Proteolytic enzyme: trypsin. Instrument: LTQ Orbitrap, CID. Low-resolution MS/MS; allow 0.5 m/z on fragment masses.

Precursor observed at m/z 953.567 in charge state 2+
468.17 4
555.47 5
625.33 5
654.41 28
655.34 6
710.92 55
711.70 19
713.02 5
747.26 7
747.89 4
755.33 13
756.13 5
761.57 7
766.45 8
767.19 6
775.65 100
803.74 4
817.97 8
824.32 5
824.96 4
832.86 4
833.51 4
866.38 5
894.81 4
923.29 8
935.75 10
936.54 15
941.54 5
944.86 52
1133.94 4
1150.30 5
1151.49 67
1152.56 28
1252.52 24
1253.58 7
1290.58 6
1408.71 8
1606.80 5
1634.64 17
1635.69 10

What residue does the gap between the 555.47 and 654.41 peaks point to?
The residue matching the gap of 98.94 is valine (V), residue mass 99.07.

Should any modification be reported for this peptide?
No, nothing to report.

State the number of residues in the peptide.
17 amino acid residues.

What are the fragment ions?
y5 (555.47) | y6 (654.41) | y9 (941.54) | y11 (1151.49) | y13²⁺ (710.92) | y14²⁺ (775.65) | y15²⁺ (832.86) | b6 (755.33) | b11 (1252.52) | b13 (1408.71) | b15 (1634.64) | b15²⁺ (817.97) | b16²⁺ (866.38) | y9-H2O (923.29) | y12-NH3 (1290.58) | b4-H2O (468.17) | a7 (824.32) | a15 (1606.80) | y7-NH3 or y14-H2O²⁺ (766.45) | p-H2O²⁺ (944.86) | y6 M+1 (655.34) | y11 M+1 (1152.56) | b11 M+1 (1253.58) | b15 M+1 (1635.69)

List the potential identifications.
{"KIDEIRPLASEVGLLPR": "99%"}